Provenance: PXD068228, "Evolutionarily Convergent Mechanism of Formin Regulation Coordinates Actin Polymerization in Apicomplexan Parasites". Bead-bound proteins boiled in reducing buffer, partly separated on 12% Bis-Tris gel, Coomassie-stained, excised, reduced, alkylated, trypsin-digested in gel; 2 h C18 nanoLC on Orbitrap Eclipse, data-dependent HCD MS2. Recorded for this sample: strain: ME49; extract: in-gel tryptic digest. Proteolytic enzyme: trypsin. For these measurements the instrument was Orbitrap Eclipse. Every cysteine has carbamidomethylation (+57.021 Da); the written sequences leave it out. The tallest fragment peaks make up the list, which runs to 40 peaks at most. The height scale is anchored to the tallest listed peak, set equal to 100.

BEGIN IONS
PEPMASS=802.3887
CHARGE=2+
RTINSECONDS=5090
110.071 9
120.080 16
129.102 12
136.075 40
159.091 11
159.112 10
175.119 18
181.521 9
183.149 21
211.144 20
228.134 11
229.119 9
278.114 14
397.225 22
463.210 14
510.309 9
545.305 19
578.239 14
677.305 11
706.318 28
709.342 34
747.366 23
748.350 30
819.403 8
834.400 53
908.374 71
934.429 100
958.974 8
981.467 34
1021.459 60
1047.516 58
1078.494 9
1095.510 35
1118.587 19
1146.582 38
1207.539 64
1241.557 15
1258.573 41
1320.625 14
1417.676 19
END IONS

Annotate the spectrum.
159.09: immonium W, 159.11: a(2), 175.12: y(1), 397.23: int(PLW), 463.21: y(3), 510.31: int(PLWL), 578.24: y(4), 677.31: y(5), 709.34: y(11)++, 748.35: y(6), 908.37: y(7), 1021.46: y(8), 1207.54: y(9), 1320.63: y(10), 1417.68: y(11)

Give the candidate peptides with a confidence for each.
SVPLWLCAVDCQR
Estimated probability: 99%

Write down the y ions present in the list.
y1, y3, y4, y5, y6, y7, y8, y9, y10 and y11.

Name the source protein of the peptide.
U5 snRNP-associated subunit, putative (TGME49_205220, S8F2L2), residues 811 to 823.

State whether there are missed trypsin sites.
No missed cleavages.

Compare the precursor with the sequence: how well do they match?
With a calculated m/z of 802.3896, the error comes to -1.1 ppm.